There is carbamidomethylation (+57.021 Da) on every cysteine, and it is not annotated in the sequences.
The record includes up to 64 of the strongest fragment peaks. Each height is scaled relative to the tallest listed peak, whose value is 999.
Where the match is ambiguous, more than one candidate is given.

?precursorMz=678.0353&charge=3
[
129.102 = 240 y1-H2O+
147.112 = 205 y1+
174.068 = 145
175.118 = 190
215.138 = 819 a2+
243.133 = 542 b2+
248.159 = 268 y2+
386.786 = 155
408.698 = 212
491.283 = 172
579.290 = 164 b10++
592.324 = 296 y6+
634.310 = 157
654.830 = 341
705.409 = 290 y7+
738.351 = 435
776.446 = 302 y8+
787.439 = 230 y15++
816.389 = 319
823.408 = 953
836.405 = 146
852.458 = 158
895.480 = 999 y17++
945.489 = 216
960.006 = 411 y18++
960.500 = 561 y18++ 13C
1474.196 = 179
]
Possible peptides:
1. IESEGLRKEDVAIGSSITK | secure
Molecular formula: C86H150N24O32 | Mass error: -0.4 ppm | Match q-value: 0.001 | From protein: Condensin complex subunit 1 (dpy-28, Q9U2M1) | Residues: 1405-1423 | Species: Caenorhabditis elegans | Observed mass: 2031.084 Da | Residues the ladder does not order: S3-E4, G5-D10, G14-I17

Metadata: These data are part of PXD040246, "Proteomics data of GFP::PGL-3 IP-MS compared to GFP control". The sample originates from Caenorhabditis elegans. Digestion of the proteins employed trypsin. The instrument was Orbitrap Exploris 480, and the fragmentation method was HCD.